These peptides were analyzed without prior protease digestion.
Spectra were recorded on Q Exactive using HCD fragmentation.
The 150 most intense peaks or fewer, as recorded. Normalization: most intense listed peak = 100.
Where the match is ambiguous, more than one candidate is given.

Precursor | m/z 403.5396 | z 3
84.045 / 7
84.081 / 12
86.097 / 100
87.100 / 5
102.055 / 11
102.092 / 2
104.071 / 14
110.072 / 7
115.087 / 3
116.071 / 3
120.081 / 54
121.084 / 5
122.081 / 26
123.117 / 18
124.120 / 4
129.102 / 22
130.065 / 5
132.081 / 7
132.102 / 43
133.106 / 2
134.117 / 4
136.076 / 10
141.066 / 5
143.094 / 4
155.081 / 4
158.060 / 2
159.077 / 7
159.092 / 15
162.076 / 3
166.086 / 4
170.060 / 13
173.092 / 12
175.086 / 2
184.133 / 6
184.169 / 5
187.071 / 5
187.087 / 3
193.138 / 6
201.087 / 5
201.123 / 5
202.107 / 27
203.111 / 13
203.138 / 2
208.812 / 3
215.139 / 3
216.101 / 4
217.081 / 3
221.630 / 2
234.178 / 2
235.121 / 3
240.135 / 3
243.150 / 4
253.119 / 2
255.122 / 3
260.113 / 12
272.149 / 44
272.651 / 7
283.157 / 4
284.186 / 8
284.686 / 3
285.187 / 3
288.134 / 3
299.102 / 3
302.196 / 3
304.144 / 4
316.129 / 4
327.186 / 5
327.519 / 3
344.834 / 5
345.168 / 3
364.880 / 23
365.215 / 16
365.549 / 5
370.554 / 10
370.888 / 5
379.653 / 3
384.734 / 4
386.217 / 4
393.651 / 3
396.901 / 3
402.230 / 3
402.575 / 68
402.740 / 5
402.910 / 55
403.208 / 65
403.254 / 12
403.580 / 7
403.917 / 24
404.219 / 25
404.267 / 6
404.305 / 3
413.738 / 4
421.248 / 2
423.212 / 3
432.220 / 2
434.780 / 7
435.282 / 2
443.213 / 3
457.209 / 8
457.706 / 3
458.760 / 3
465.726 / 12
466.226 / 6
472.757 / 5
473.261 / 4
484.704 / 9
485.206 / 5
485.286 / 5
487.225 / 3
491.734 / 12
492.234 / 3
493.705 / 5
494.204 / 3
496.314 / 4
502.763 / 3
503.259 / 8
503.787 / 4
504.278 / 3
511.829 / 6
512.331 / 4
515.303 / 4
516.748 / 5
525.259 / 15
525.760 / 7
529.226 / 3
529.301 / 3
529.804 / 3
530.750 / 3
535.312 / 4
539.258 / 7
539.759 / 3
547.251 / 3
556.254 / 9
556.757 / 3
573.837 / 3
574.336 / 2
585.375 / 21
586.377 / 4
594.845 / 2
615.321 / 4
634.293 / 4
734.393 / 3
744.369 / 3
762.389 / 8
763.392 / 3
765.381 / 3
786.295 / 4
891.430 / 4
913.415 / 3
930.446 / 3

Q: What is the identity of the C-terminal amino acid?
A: Leucine or isoleucine [L/I].

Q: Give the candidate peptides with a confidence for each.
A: WEKSGRGEFL
Confidence: fairly high, 95%

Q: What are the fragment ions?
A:
y1 +L 132.10
y7 765.38
b2 +WE 316.13
b6 744.37
b8 +GE 930.45
b8^2+ 465.73
b9^2+ +F 539.26
y9-H2O^2+ 502.76
y9-NH3^2+ 503.26
b8-NH3 913.42
b8-NH3^2+ 457.21
b9-NH3^2+ 530.75
a2 288.13
immonium E-H2O 84.05
immonium K-NH3 84.08
immonium L/I 86.10
immonium E 102.06
immonium F 120.08
immonium W 159.09
immonium L/I 13C 87.10
immonium F 13C 121.08
y1 13C 133.11
b8^2+ 13C 466.23
b9^2+ 13C 539.76